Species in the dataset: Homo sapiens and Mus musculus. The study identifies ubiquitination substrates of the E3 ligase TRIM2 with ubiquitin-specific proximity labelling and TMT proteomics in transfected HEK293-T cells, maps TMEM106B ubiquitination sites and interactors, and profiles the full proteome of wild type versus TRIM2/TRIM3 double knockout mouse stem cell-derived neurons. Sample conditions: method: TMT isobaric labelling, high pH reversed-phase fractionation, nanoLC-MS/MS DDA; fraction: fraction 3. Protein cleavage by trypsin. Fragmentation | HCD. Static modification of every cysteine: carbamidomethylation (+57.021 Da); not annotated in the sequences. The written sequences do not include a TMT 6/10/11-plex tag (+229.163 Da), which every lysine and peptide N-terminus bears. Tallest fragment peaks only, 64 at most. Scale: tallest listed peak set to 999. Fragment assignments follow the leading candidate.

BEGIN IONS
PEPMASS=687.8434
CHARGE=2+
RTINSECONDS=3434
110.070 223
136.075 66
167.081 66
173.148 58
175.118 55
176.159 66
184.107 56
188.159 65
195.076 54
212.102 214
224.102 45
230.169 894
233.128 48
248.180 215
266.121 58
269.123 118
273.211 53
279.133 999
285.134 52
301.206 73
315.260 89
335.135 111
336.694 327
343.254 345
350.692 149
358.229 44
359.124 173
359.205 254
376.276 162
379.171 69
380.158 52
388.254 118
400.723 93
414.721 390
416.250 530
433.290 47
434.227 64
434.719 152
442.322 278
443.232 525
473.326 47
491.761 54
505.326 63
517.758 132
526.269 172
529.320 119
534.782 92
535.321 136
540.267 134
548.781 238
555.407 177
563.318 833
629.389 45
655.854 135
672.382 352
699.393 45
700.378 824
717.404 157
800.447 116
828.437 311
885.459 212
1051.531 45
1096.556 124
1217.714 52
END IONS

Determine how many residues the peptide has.
Residue count: 9.

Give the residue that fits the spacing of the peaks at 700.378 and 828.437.
A gap of 128.059 fits glutamine (Q), residue mass 128.059.

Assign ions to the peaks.
279.133 y2
416.250 b1
563.318 b2
700.378 b3
828.437 b4
414.721 b4^2+
885.459 b5
443.232 b5^2+
491.761 b6^2+
1096.556 b7
548.781 b7^2+
434.227 b5-18^2+
434.719 b5-17^2+
540.267 b7-17^2+
388.254 a1
535.321 a2
672.382 a3
800.447 a4
184.107 int. PN-28
212.102 int. PN
269.123 int. GPN
285.134 int. FH
110.070 H immonium
136.075 Y immonium
230.169 intact tag

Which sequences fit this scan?
WFHQGPNPY, 99%